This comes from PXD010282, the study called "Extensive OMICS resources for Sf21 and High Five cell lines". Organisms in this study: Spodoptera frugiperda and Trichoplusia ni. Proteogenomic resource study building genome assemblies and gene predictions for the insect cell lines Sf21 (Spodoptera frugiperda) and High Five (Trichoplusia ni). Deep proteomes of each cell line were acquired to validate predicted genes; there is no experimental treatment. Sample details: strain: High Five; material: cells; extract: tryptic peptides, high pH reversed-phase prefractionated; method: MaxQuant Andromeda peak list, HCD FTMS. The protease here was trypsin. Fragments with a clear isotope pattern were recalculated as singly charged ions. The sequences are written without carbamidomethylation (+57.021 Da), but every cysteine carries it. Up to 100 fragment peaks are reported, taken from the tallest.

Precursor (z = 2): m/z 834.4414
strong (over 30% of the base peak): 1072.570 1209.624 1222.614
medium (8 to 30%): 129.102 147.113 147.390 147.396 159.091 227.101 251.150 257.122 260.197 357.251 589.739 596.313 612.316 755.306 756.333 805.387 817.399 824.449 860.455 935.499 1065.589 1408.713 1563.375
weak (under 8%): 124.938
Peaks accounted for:
147.113: y1
260.197: y2
1072.570: y9
1209.624: y10
596.313: b5
935.499: b8
1222.614: b11
129.102: y1-H2O
805.387: b7-NH3
227.101: internal PE
159.091: immonium W
Proposed peptide: KQTTHPELSAEWLK (90%)
Formula: C75H118N20O23 | Mass error: +0.2 ppm | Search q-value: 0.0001 | From protein: 26S proteasome non-ATPase regulatory subunit 13 (LOC118280467, A0A2H1VPB4) | Species: Spodoptera frugiperda | Observed mass: 1666.868 Da | Residues whose order the peaks leave open: K1-T4, P6-L8, S9-E11